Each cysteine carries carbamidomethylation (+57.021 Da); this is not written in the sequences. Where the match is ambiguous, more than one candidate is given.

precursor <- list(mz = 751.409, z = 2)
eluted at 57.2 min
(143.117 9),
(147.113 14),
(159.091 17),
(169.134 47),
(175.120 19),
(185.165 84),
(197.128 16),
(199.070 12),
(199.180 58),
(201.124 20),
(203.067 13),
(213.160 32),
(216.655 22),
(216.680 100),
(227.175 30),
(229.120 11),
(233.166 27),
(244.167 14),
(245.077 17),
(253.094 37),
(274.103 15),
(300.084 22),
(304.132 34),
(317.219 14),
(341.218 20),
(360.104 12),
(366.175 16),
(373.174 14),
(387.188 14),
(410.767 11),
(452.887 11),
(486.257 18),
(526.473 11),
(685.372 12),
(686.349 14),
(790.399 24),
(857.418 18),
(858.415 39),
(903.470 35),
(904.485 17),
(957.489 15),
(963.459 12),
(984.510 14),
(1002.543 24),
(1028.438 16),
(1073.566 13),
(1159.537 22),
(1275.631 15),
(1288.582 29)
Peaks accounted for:
147.113  y1+
199.180  a2+
201.124  y2-NH3+
227.175  b2+
274.103  internal SDA
317.219  y3+
373.174  internal SDAV
387.188  y8-NH3++
686.349  y14-NH3++
790.399  y8+
903.470  y9+
1002.543  y10+
1073.566  y11+
1275.631  y13+
Proposed peptide: LLSDAVLESDAAVAK (very strong, 99%)
Mods: none | Formula: C65H112N16O24 | Monoisotopic mass: 1500.8035 Da | Intensity explained: 27% | Taxon: Bos taurus | Observed mass: 1500.803 Da

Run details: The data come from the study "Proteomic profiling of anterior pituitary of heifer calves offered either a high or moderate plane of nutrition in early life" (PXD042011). Species sampled: Bos taurus. Protein digestion was performed with trypsin. The spectra come from Q Exactive HF, and fragmentation was by HCD.